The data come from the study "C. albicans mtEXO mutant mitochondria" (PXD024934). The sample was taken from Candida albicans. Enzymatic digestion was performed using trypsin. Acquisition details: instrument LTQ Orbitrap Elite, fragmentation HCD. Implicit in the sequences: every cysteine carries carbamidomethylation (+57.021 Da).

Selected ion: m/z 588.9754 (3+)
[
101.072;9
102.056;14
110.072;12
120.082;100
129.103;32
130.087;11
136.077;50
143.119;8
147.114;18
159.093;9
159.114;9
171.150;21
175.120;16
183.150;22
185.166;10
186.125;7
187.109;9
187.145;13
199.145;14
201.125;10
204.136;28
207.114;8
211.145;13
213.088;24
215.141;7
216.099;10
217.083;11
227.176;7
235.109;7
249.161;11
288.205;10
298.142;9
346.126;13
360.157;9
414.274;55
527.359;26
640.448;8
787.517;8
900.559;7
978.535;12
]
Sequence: VSEEFSSPDFILPIGK
ID confidence: 99%
Not ruled out: nothing close
PTMs: none
Molecular formula: C82H125N17O26
Error: +3.5 ppm
Bond coverage: 8 of 15
Taxon: Candida albicans
Neutral mass: 1763.904 Da
Assignments: imm. E at 102.056 | imm. F at 120.082 | y1-H2O at 129.103 | y1-NH3 at 130.087 | y1 at 147.114 | y3++ at 159.114 | int. LP-CO at 183.150 | y2-H2O at 186.125 | b2 at 187.109 | y2 at 204.136 | int. FS-CO at 207.114 | int. LP at 211.145 | int. PD at 213.088 | int. SE at 217.083 | int. IL at 227.176 | int. FS at 235.109 | b3-H2O at 298.142 | int. SEE at 346.126 | int. PDF at 360.157 | y4 at 414.274 | y5 at 527.359 | y6 at 640.448 | y7 at 787.517